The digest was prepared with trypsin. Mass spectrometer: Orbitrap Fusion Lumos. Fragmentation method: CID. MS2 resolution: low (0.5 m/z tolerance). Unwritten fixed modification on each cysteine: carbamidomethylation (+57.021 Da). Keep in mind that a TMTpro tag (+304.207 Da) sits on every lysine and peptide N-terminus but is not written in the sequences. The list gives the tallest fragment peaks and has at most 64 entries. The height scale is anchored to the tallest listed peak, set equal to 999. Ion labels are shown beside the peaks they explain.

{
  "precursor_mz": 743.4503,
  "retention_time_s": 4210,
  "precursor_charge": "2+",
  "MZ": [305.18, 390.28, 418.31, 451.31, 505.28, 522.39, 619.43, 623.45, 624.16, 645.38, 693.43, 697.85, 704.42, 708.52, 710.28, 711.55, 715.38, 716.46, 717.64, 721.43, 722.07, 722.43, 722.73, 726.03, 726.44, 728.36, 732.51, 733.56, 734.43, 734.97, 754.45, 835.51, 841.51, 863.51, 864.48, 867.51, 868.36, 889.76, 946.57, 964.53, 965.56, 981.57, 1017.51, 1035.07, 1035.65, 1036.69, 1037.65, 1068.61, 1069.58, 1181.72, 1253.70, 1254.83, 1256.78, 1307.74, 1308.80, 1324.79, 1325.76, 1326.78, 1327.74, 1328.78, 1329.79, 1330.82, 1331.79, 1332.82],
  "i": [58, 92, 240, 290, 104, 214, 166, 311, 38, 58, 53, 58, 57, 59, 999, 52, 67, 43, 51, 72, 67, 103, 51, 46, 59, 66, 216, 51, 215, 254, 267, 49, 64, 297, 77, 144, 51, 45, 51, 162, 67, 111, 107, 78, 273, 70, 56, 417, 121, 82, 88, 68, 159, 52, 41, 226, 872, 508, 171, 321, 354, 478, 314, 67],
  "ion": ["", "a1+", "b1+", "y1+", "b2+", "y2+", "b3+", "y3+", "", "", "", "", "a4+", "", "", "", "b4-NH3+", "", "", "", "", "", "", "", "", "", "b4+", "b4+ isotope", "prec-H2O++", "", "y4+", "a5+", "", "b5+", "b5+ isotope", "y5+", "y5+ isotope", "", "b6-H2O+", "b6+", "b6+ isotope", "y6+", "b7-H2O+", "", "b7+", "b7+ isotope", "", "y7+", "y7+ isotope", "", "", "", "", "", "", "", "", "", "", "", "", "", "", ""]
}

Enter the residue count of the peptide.
It contains 8 residues.

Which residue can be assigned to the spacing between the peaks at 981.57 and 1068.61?
Gap 87.04: serine (S), residue mass 87.03.

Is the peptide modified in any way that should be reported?
No modifications to list.

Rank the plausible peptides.
LSNLMTAK, probability 99%

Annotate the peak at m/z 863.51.
The peak at m/z 863.51 is assigned to b5+, which represents the first 5 residues (LSNLM), charge 1+.

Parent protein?
Sphingosine-1-phosphate lyase 1 (SGPL1, O95470), residues 463 to 470.

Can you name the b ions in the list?
b1, b2, b3, b4, b5, b6 and b7.

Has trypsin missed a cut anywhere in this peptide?
Zero.